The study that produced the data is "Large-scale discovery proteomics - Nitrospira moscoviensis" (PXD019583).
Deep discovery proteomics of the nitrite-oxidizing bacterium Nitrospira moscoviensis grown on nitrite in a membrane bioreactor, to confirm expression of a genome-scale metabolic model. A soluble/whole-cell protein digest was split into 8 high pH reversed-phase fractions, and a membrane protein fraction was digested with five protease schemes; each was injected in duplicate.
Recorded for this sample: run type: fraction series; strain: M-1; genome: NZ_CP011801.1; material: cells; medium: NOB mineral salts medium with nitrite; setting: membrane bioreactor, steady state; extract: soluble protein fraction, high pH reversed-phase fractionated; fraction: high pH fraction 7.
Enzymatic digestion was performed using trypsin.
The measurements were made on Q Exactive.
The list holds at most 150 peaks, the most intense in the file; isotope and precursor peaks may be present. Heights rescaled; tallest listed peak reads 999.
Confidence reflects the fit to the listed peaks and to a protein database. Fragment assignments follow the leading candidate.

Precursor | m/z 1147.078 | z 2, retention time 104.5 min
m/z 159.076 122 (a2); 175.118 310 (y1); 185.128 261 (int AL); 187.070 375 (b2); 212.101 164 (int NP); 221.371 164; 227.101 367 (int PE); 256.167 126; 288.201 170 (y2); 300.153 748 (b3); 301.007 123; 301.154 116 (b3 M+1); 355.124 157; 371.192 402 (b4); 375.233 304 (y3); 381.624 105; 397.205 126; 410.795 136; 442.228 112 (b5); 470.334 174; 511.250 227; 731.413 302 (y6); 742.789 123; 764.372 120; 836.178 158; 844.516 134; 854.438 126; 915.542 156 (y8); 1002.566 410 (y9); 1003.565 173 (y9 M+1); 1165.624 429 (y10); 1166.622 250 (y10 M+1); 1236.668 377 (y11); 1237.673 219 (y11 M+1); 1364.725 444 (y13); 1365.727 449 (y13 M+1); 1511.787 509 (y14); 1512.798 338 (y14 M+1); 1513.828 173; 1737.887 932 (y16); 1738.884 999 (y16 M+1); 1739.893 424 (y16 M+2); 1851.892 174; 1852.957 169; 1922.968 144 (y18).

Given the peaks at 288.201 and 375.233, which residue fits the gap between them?
That is a gap of 87.032, so it matches serine (S) (residue mass 87.032).

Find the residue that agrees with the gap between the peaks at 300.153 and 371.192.
A gap of 71.039 fits alanine (A), residue mass 71.037.

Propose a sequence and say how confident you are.
DALAANPEFGAAYSALGWISLR
Estimated probability: 99%
Close rivals: none found

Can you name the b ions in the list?
b2, b3, b4 and b5.